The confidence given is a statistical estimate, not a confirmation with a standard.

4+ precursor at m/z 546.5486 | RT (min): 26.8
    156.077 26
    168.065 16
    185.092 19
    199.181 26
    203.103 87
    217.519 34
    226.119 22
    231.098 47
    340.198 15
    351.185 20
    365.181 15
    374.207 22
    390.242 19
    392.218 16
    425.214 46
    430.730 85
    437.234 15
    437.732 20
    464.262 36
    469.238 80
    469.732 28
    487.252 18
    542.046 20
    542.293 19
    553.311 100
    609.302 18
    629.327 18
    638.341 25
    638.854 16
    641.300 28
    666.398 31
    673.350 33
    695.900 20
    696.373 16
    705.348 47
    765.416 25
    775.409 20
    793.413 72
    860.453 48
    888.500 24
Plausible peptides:
1. EWIRAHPQKEELIKSRY 0.90
Modifications: none
Calculated monoisotopic mass: 2182.1647 Da
Precursor mass error: +0.3 ppm
Share of listed intensity explained: 36%
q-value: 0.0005
Protein's organism: Hermetia illucens
Neutral mass: 2182.165 Da
Residues whose order the peaks leave open: E1-H6, P7-E10, S15-Y17
Explained peaks:
- 390.242: y6++
- 425.214: y3+
- 464.262: y11+++
- 542.046: prec-H2O++++
- 542.293: prec-NH3++++
- 553.311: y4+
- 629.327: b10-H2O++
- 638.341: b10++
- 638.854: y10-NH3++
- 666.398: y5+
- 695.900: y11++
- 765.416: a6+
- 775.409: b6-H2O+
- 793.413: b6+

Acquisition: Sampled organism(s): Hermetia illucens. Recorded for this sample: material: whole larvae; time: fifth-instar larvae, 24 h after challenge; treatment: untreated control; extract: 8 M urea lysate, ultrafiltration filtrate (peptides). Peptides analyzed as is, no protease digest. The instrument in this experiment was Q Exactive HF-X; ions were fragmented by HCD.